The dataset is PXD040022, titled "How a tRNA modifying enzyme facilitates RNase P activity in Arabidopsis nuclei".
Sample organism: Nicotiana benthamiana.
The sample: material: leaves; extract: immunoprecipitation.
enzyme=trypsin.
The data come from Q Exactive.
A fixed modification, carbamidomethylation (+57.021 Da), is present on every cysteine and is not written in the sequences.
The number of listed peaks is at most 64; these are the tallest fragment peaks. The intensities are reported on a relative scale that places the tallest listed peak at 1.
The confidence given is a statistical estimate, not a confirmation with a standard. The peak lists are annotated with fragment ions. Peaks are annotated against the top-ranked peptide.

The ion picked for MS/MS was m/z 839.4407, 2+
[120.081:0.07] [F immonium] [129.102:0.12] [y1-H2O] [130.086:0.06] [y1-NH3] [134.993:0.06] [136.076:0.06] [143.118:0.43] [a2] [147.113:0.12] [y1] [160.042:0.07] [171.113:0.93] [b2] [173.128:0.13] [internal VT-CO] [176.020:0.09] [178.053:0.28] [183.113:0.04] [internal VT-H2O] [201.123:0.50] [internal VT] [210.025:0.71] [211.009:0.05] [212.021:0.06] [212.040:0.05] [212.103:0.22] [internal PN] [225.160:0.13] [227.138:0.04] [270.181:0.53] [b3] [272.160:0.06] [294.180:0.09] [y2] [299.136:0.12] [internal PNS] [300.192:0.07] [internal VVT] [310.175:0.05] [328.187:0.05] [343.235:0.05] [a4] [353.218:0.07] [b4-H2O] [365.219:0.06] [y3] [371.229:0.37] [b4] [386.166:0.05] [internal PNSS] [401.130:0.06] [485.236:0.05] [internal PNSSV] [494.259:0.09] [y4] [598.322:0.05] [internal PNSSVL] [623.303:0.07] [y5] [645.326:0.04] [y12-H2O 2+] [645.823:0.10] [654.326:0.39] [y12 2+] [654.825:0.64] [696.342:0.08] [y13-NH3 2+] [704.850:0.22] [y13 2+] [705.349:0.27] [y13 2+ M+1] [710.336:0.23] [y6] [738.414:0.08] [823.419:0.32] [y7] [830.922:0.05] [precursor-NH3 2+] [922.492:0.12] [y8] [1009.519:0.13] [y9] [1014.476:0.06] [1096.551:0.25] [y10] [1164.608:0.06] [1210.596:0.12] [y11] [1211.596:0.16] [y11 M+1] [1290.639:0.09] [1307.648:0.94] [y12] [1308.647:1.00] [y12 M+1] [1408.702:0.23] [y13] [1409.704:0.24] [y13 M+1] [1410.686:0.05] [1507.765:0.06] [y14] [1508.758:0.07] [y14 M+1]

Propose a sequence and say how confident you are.
AVVTPNSSVLSEEAFK, 0.99

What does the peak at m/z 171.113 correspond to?
That peak, m/z 171.113, is b2: the first 2 residues (AV), charge 1+.